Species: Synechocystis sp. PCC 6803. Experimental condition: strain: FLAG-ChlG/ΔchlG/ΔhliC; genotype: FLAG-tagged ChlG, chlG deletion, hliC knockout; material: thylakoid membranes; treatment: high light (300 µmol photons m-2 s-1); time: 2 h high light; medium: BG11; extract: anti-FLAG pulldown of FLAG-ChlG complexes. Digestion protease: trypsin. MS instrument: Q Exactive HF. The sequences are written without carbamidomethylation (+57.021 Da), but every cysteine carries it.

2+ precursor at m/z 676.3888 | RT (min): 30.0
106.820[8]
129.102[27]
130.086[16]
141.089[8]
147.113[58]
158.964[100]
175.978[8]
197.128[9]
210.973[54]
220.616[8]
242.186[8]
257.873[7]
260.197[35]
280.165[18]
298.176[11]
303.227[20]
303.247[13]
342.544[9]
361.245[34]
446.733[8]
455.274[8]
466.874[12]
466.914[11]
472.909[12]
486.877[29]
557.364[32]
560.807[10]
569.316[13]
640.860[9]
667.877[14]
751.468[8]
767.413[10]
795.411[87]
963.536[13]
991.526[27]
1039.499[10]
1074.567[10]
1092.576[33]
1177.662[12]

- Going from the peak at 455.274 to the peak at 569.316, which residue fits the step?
  It works out to 114.042, which fits asparagine (N) (residue mass 114.043).

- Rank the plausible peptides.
  1. RIGQNPEPVTIK 0.99

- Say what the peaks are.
  y1	147.113
y2	260.197
y3	361.245
y5	557.364
b4	455.274
b5	569.316
b7	795.411
b8++	446.733
b9	991.526
b10	1092.576
y1-H2O	129.102
y1-NH3	130.086
y2-H2O	242.186
y11-H2O	1177.662
b10-H2O	1074.567
a7	767.413
a9	963.536
parent-NH3++	667.877
PV internal	197.128
PVT-H2O internal	280.165
PVT internal	298.176

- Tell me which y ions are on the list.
  y1, y2, y3 and y5.